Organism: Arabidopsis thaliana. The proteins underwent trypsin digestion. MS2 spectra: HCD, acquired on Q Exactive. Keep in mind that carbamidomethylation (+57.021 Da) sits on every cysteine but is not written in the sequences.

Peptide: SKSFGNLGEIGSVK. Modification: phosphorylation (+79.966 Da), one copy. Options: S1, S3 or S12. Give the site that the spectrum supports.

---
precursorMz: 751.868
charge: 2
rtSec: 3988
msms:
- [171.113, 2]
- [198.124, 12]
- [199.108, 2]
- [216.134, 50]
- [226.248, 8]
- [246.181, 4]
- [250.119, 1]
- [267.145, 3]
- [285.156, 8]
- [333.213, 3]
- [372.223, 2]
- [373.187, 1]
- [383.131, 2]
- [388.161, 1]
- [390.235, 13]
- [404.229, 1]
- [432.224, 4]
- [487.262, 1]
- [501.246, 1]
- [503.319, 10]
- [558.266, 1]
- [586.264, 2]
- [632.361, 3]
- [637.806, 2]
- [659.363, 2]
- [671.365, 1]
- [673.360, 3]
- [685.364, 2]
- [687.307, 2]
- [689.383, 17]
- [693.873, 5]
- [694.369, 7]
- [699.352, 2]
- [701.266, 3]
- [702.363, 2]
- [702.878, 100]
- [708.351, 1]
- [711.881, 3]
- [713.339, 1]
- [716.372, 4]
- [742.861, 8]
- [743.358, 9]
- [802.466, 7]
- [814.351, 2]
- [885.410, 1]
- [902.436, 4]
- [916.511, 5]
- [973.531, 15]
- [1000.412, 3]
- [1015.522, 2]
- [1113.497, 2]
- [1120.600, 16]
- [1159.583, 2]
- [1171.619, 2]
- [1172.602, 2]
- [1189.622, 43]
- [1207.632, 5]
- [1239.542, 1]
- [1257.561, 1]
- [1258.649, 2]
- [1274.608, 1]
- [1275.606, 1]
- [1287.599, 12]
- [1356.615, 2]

The modification resides on S3; written in full, SKS(+79.97)FGNLGEIGSVK. The ions b2 at 216.134, y13²⁺ at 708.351 and y12 at 1287.599 fit S3 and not S1. Looking at y7 at 689.383, y10 at 973.531 and y11 at 1120.600, the match is with S3, not with S12.

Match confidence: 99%
Peaks accounted for: int(LG) 171.113, b2-H2O 198.124, b2-NH3 199.108, b2 216.134, y2 246.181, b3-H3PO4 285.156, y3 333.213, y4-H2O 372.223, b3 383.131, y4 390.235, b4-H3PO4 432.224, y5 503.319, y6 632.361, y13-H3PO4²⁺ 659.363, y7 689.383, y13-H2O²⁺ 699.352, b6 701.266, parent-H3PO4²⁺ 702.878, y13²⁺ 708.351, b7-H3PO4 716.372, parent-H2O²⁺ 742.861, parent-NH3²⁺ 743.358, y8 802.466, b7 814.351, b9-H3PO4 902.436, y9 916.511, y10 973.531, b9 1000.412, b10-H3PO4 1015.522, b10 1113.497, y11 1120.600, b12-H3PO4 1159.583, y12-H3PO4 1189.622, b12-H2O 1239.542, b12 1257.561, b13-H3PO4 1258.649, y12 1287.599, b13 1356.615